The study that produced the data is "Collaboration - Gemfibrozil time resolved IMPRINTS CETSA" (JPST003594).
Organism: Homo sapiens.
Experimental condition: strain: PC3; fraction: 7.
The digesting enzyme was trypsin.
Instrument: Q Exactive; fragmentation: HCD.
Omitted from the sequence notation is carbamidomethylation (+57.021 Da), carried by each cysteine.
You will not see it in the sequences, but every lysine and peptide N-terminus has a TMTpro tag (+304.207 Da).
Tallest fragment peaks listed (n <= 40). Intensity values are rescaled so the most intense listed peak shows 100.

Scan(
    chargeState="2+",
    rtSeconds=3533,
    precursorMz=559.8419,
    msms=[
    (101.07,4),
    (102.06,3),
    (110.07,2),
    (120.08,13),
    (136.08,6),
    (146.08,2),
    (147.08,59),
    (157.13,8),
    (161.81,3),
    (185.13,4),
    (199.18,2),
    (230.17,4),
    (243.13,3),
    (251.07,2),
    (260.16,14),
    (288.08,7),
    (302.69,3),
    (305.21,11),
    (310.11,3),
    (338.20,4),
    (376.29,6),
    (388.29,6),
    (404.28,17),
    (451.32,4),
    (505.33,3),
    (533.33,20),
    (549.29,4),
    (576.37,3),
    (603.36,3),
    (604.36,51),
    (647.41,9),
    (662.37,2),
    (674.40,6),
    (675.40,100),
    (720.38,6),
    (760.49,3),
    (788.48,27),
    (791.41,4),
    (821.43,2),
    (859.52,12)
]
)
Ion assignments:
  101.07 Imm-Q
  102.06 Imm-E
  147.08 y1
  157.13 int. AI-CO
  185.13 int. AI
  243.13 y2-NH3
  260.16 y2
  305.21 whole tag
  376.29 a1
  404.28 b1
  505.33 a2
  533.33 b2
  576.37 a3
  604.36 b3
  647.41 a4
  675.40 b4
  760.49 a5
  788.48 b5
  859.52 b6
Best match: VEAAIALQ
ID confidence: confident
Error: +2.2 ppm
Intensity explained: 80%
Backbone bonds with an ion: 7 of 7
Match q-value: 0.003
Neutral mass: 1117.669 Da
Specificity: one end was not made by the enzyme
Order not fixed by the main ion series: none